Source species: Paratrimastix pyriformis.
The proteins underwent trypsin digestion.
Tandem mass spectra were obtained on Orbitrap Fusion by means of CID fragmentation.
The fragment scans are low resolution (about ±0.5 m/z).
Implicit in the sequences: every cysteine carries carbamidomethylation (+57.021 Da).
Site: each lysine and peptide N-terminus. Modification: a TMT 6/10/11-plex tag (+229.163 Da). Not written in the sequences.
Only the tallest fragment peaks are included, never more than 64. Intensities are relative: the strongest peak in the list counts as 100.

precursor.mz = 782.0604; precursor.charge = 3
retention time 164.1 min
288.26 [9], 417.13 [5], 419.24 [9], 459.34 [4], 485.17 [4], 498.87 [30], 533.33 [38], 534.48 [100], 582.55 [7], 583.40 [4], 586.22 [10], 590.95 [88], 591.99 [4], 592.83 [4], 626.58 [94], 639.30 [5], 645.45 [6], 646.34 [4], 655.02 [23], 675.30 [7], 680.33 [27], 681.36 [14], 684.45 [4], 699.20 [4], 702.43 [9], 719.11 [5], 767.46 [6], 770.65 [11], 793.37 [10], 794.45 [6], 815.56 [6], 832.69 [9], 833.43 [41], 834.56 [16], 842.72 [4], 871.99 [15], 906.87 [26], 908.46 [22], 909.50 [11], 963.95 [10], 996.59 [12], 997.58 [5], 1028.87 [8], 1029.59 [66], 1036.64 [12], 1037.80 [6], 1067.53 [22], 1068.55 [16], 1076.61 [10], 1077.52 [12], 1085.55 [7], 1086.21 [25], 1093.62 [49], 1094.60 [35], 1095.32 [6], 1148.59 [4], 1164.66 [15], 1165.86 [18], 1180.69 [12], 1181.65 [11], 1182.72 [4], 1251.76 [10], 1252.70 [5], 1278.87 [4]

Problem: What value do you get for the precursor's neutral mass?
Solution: Multiplying (m/z − 1.00728) by 3 gives a neutral mass of 2343.159 Da.

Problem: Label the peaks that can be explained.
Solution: y2 +LR at 288.26, y3 +M at 419.24, y4 +N at 533.33, y5 +F at 680.33, y6 +I at 793.37, y7 +D at 908.46, y8 +Q at 1036.64, y9 +G at 1093.62, y10 +A at 1164.66, y11^2+ +L at 639.30, y19^2+ at 1029.59, b3 +GGD at 459.34, b5 +SV at 645.45, b6 +G at 702.43, b7 +M at 833.43, b8 +Y at 996.59, b8^2+ at 498.87, b9 +A at 1067.53, b9^2+ at 534.48, b10 +L at 1180.69, b10^2+ at 590.95, b11 +A at 1251.76, b11^2+ at 626.58, b12^2+ +G at 655.02, b13^2+ +Q at 719.11, b16^2+ +DIF at 906.87, b17^2+ +N at 963.95, b19^2+ +ML at 1085.55, b6-H2O at 684.45, b14-H2O^2+ at 767.46, y9-NH3 or b19-H2O^2+ at 1076.61, y5 13C at 681.36, y6 13C at 794.45, b7 13C at 834.56, y7 13C at 909.50, b8 13C at 997.58, y8 13C at 1037.80, b9 13C at 1068.55, y9 13C at 1094.60, b10 13C at 1181.65, b11 13C at 1252.70

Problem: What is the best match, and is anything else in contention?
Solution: GGDSVGMYALAGQDIFNMLR
Estimated probability: 99%

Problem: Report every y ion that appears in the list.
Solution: y2, y3, y4, y5, y6, y7, y8, y9, y10, y11 and y19.

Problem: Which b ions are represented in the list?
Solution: b3, b5, b6, b7, b8, b9, b10, b11, b12, b13, b16, b17 and b19.

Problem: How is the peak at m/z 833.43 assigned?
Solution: At m/z 833.43: b7, corresponding to the first 7 residues (GGDSVGM), charge 1+.